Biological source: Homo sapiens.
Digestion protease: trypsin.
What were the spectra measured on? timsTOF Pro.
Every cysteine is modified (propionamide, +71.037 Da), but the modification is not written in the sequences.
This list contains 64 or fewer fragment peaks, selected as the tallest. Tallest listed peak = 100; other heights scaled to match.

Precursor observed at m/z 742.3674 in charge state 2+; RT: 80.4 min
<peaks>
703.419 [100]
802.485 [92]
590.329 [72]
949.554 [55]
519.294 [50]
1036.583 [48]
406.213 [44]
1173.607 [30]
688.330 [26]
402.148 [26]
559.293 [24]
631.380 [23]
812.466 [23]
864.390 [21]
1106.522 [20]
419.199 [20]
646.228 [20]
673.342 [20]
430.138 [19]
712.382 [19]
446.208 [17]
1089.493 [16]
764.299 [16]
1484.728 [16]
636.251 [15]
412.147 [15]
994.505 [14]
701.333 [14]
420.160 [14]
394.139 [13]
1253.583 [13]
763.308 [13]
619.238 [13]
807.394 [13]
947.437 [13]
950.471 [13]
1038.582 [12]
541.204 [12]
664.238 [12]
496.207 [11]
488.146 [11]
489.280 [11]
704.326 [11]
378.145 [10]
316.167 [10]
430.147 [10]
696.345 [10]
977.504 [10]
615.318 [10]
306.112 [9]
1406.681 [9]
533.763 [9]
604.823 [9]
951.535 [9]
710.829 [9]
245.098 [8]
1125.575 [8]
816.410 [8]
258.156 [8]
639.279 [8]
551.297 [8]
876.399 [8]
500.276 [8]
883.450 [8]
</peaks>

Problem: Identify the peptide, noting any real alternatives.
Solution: ESGCSFVLALMQK
Reliability: firm

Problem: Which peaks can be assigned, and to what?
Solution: 316.167 [internal ALM] | 406.213 [y3] | 430.138 [b4-H2O] | 519.294 [y4] | 590.329 [y5] | 664.238 [b6-H2O] | 703.419 [y6] | 763.308 [b7-H2O] | 802.485 [y7] | 876.399 [b8-H2O] | 947.437 [b9-H2O] | 949.554 [y8] | 1036.583 [y9]
Another precursor seems to contribute: TGM[+15.9949]LPANYIEFVN, 2+, precursor 742.86. Ions: 306.112 [b3] | 419.199 [b4] | 701.333 [b7] | 864.390 [b8] | 1106.522 [b10] | 1253.583 [b11]